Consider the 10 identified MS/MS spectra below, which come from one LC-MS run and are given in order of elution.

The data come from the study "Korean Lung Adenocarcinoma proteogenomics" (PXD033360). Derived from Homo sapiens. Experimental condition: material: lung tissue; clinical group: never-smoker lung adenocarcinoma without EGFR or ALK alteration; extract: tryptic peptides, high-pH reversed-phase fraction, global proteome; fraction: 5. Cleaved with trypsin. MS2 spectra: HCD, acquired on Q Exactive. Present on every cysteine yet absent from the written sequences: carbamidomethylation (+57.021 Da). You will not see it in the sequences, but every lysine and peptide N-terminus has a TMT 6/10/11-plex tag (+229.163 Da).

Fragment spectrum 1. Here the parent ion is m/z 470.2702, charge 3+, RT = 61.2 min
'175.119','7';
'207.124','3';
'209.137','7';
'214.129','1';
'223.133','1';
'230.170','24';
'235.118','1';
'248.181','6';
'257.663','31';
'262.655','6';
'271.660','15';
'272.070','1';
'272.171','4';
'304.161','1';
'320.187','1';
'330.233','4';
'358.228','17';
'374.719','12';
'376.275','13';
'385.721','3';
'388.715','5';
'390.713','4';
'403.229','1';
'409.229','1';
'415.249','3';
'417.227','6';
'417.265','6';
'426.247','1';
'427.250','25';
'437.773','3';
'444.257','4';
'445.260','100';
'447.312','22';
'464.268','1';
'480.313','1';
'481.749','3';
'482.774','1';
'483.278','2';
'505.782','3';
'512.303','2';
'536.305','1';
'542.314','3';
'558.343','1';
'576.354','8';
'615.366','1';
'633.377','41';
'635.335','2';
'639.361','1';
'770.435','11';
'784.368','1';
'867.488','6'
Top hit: QSPPHGEAK (0.99)
Bond coverage: 8 of 8
Neutral mass: 1407.789 Da
Peaks accounted for:
207.124,int PH-CO
230.170,cleaved tag
235.118,int PH
330.233,a1
358.228,b1
376.275,y1
385.721,y5²⁺
388.715,b5²⁺
417.227,b6²⁺
417.265,a2
427.250,b2-H2O
445.260,b2
447.312,y2
464.268,parent-H2O³⁺
481.749,b7²⁺
482.774,y7²⁺
542.314,b3
558.343,y3-H2O
576.354,y3
615.366,y4-H2O
633.377,y4
639.361,b4
770.435,y5
867.488,y6

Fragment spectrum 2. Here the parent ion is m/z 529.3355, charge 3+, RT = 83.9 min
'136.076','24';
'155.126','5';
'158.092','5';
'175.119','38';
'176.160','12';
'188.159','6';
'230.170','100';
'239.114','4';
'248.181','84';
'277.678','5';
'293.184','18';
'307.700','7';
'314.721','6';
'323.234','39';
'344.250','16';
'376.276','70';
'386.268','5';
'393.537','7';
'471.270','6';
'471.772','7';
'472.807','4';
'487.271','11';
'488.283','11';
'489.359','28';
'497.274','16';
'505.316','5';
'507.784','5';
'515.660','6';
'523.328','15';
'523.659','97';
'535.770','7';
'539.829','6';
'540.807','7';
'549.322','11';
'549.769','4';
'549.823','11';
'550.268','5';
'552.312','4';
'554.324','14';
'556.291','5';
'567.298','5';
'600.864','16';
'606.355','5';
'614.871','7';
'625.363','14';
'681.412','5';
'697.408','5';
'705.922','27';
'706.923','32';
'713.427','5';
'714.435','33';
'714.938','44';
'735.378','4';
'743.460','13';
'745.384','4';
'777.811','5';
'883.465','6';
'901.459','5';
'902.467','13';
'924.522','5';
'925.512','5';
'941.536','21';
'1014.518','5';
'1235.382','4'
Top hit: RGQAALDRLK (0.99)
Bond coverage: 6 of 9
Neutral mass: 1584.985 Da
Peaks accounted for:
230.170,cleaved tag
314.721,y3-NH3²⁺
323.234,y3²⁺
376.276,y1
386.268,b1
471.270,b7²⁺
471.772,b7²⁺+i
472.807,y6²⁺
489.359,y2
523.328,parent-H2O³⁺
523.659,parent-NH3³⁺
540.807,b8-NH3²⁺
549.322,b8²⁺
549.823,b8²⁺+i
554.324,b3-NH3
600.864,y9²⁺
625.363,b4-NH3
713.427,b5
743.460,y4-NH3
941.536,b7

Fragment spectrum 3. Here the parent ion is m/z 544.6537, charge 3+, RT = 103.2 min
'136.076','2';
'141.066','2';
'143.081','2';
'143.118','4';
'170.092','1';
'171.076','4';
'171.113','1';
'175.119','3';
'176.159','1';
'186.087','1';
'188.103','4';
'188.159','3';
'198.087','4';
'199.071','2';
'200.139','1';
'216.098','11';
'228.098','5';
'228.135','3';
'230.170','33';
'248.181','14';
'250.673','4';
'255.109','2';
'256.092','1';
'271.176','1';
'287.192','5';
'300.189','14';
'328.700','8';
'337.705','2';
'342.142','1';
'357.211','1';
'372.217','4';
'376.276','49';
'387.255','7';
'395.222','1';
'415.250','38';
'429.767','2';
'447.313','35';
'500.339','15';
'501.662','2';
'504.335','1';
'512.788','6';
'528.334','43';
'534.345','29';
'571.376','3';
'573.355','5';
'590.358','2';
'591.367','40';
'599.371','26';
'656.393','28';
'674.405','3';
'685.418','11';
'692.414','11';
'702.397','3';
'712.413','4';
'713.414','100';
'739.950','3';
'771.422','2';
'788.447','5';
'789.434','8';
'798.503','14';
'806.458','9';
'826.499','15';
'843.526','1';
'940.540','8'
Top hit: GQIAGGINTGSAK (0.99)
Bond coverage: 12 of 12
Neutral mass: 1630.939 Da
Peaks accounted for:
143.118,int GI-CO
171.113,int GI
186.087,int AGG
188.103,int NT-CO
198.087,int NT-H2O
200.139,int IN-CO
216.098,int NT
228.135,int IN
230.170,cleaved tag
287.192,b1
337.705,y5-H2O²⁺
376.276,y1
387.255,a2
395.222,y6-NH3²⁺
415.250,b2
447.313,y2
500.339,a3
528.334,b3
534.345,y3
571.376,a4
573.355,y4-H2O
591.367,y4
599.371,b4
656.393,b5
674.405,y5-H2O
685.418,a6
692.414,y5
713.414,b6
788.447,y6-H2O
789.434,y6-NH3
798.503,a7
806.458,y6
826.499,b7
940.540,b8

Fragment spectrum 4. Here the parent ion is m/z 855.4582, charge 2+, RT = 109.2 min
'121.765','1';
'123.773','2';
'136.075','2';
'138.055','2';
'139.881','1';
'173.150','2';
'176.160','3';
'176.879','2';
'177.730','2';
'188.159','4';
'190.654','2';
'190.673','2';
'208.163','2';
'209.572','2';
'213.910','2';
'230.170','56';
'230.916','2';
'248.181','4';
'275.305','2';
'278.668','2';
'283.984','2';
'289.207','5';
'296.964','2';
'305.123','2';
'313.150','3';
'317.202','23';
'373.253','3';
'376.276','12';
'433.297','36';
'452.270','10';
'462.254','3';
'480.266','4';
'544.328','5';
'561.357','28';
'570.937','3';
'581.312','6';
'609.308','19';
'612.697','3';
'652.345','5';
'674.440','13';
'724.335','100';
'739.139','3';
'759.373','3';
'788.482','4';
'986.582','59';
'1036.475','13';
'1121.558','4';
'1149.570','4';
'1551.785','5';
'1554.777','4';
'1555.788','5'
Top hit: SYEDPTNIQGK (0.99)
Bond coverage: 9 of 10
Neutral mass: 1708.902 Da
Peaks accounted for:
136.075,imm. Y
230.170,cleaved tag
289.207,a1
313.150,int PTN
317.202,b1
376.276,y1
433.297,y2
452.270,a2
462.254,b2-H2O
480.266,b2
544.328,y3-NH3
561.357,y3
581.312,a3
609.308,b3
674.440,y4
724.335,b4
788.482,y5
986.582,y7
1036.475,b7
1149.570,b8

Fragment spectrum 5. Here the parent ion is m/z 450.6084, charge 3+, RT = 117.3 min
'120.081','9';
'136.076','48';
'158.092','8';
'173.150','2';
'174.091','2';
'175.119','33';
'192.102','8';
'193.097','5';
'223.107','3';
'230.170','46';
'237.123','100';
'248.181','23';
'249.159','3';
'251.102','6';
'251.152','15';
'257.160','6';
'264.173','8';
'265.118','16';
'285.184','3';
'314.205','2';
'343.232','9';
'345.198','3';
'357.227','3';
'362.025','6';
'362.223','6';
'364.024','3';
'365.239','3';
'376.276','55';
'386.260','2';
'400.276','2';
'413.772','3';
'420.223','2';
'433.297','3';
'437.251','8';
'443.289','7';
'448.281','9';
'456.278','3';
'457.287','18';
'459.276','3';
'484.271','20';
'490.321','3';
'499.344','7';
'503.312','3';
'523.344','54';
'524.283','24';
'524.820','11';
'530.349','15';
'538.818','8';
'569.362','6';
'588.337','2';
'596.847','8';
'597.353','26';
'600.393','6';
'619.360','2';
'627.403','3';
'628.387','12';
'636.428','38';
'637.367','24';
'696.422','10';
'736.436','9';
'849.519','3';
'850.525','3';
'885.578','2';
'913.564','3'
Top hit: DRLVLSYVR (0.99)
Bond coverage: 8 of 8
Neutral mass: 1348.803 Da
Peaks accounted for:
136.076,imm. Y
158.092,y1-NH3
175.119,y1
230.170,cleaved tag
251.152,b2²⁺
257.160,y2-NH3
345.198,b1
357.227,b4²⁺
413.772,b5²⁺
420.223,y3-NH3
437.251,y3
448.281,b6-H2O²⁺
457.287,b6²⁺
484.271,b2-NH3
503.312,y8²⁺
524.283,y4
538.818,b7²⁺
597.353,b3-NH3
619.360,y5-H2O
637.367,y5
696.422,b4-NH3
736.436,y6
849.519,y7
850.525,y7+i
913.564,b6

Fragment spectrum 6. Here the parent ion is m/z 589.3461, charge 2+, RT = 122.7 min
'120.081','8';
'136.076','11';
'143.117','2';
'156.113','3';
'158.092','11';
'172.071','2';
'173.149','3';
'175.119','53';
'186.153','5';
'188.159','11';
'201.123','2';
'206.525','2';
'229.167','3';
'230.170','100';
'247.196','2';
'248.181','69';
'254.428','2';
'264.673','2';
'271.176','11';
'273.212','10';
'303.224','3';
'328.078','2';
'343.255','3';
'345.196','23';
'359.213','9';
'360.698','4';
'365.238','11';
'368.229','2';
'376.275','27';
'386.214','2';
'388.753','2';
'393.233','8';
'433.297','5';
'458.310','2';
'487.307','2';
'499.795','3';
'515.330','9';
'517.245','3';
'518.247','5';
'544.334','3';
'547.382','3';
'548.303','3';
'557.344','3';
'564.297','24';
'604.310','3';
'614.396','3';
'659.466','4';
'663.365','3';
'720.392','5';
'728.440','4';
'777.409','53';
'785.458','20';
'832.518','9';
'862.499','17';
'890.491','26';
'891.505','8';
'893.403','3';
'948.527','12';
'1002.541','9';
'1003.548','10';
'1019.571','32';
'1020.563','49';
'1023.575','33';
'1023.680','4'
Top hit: YGNVGGLIR (0.99)
Bond coverage: 8 of 8
Neutral mass: 1176.678 Da
Peaks accounted for:
136.076,imm. Y
158.092,y1-NH3
175.119,y1
230.170,cleaved tag
271.176,y2-NH3
365.238,a1
393.233,b1
458.310,y4
515.330,y5
564.297,b3
614.396,y6
663.365,b4
720.392,b5
728.440,y7
777.409,b6
785.458,y8
862.499,a7
890.491,b7

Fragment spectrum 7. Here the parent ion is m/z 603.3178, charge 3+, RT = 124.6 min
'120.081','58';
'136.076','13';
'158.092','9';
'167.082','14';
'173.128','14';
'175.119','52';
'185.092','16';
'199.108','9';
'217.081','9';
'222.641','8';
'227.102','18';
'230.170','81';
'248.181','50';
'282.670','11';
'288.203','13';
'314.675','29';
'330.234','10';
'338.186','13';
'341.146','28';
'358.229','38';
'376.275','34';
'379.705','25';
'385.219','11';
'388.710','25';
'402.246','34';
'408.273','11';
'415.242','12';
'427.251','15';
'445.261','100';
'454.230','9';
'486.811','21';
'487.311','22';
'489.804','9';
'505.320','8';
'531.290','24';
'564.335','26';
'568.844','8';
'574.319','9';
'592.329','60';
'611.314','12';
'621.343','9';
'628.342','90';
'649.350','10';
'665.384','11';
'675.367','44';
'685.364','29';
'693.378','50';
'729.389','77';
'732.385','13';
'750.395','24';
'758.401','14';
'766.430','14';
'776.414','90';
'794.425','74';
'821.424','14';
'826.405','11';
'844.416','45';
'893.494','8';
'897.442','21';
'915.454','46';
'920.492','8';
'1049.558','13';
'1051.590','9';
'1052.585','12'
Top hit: QSFTTVADTPENLR (0.99)
Bond coverage: 13 of 13
Neutral mass: 1806.932 Da
Peaks accounted for:
120.081,imm. F
158.092,y1-NH3
175.119,y1
199.108,int TP
217.081,int DT
227.102,int PE
230.170,cleaved tag
288.203,y2
314.675,y5²⁺
330.234,a1
341.146,int PEN
358.229,b1
385.219,y3-NH3
402.246,y3
427.251,b2-H2O
445.261,b2
454.230,int PENL
531.290,y4
564.335,a3
574.319,b3-H2O
592.329,b3
611.314,y5-NH3
628.342,y5
665.384,a4
675.367,b4-H2O
693.378,b4
729.389,y6
766.430,a5
776.414,b5-H2O
794.425,b5
826.405,y7-H2O
844.416,y7
893.494,b6
897.442,y8-H2O
915.454,y8

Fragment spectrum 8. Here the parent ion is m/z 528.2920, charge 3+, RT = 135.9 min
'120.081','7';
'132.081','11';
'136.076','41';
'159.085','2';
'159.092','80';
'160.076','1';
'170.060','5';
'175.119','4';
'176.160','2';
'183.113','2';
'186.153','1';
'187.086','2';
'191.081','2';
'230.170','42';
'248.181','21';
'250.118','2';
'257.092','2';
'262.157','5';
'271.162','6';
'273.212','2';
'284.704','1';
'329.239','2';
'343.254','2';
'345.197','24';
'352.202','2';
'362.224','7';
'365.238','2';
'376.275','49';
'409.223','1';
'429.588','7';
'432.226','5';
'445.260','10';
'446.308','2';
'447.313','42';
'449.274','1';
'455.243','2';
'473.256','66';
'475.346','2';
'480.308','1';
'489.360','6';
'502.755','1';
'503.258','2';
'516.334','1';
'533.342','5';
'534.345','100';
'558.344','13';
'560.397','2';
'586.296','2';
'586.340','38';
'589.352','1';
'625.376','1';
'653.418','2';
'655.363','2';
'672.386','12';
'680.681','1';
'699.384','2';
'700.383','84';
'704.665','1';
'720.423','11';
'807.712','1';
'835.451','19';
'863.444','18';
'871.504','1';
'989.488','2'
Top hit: DQLNYWSAK (0.99)
Bond coverage: 8 of 8
Neutral mass: 1581.854 Da
Peaks accounted for:
136.076,imm. Y
159.092,imm. W
230.170,cleaved tag
345.197,b1
352.202,y4-NH3²⁺
376.275,y1
445.260,a2
447.313,y2
455.243,b2-H2O
473.256,b2
516.334,y3-H2O
534.345,y3
558.344,a3
586.340,b3
672.386,a4
700.383,b4
720.423,y4
835.451,a5
863.444,b5

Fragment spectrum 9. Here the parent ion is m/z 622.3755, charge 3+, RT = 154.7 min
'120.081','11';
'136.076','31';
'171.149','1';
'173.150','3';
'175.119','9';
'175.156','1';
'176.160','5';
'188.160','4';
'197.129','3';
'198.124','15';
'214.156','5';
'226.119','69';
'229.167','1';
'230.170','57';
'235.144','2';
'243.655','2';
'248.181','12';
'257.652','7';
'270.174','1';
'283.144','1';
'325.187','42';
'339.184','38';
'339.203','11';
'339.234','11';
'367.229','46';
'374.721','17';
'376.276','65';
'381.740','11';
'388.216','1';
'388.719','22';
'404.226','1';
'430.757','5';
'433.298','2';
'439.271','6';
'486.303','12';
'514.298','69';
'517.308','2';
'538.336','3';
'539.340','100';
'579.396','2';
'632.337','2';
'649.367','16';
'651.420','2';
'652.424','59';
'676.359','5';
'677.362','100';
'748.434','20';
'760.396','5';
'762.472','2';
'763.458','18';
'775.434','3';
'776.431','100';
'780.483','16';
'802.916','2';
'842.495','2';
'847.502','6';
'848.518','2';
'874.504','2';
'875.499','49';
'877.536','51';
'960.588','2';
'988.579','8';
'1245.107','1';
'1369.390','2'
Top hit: HFYVVIPQIYK (0.99)
Bond coverage: 10 of 10
Neutral mass: 1864.105 Da
Peaks accounted for:
120.081,imm. F
136.076,imm. Y
198.124,int PQ-CO
226.119,int PQ
230.170,cleaved tag
257.652,b2²⁺
270.174,y2²⁺
339.184,b3²⁺
339.203,int IPQ
339.234,a1
367.229,b1
376.276,y1
388.719,b4²⁺
430.757,y5-NH3²⁺
439.271,y5²⁺
486.303,a2
514.298,b2
539.340,y2
649.367,a3
652.424,y3
677.362,b3
748.434,a4
762.472,y4-H2O
763.458,y4-NH3
776.431,b4
780.483,y4
847.502,a5
875.499,b5
877.536,y5
960.588,a6
988.579,b6

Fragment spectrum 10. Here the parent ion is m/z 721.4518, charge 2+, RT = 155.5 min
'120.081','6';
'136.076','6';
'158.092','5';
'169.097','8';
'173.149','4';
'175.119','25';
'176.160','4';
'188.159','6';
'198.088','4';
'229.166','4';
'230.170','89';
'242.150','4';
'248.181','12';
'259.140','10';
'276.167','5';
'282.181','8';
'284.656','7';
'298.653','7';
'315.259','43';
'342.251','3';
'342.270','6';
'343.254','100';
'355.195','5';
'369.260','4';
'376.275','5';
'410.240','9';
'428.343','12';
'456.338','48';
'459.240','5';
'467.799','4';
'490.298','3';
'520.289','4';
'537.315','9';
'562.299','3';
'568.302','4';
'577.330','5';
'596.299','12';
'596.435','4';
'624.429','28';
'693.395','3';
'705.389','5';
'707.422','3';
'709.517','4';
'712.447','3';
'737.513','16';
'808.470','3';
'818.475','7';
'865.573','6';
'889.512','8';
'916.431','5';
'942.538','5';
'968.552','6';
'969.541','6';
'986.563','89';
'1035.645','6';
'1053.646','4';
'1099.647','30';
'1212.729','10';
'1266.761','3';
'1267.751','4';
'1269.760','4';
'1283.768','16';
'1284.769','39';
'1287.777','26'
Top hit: LLPALQSTITR (0.99)
Bond coverage: 10 of 10
Neutral mass: 1440.889 Da
Peaks accounted for:
158.092,y1-NH3
169.097,int PA
175.119,y1
230.170,cleaved tag
242.150,int LQ
259.140,y2-NH3
276.167,y2
282.181,int LPA
315.259,a1
343.254,b1
410.240,int PALQ
428.343,a2
456.338,b2
490.298,y4
577.330,y5
596.435,a4
624.429,b4
705.389,y6
709.517,a5
712.447,parent-H2O²⁺
737.513,b5
818.475,y7
865.573,b6
889.512,y8
968.552,y9-H2O
969.541,y9-NH3
986.563,y9
1035.645,b8-H2O
1053.646,b8
1099.647,y10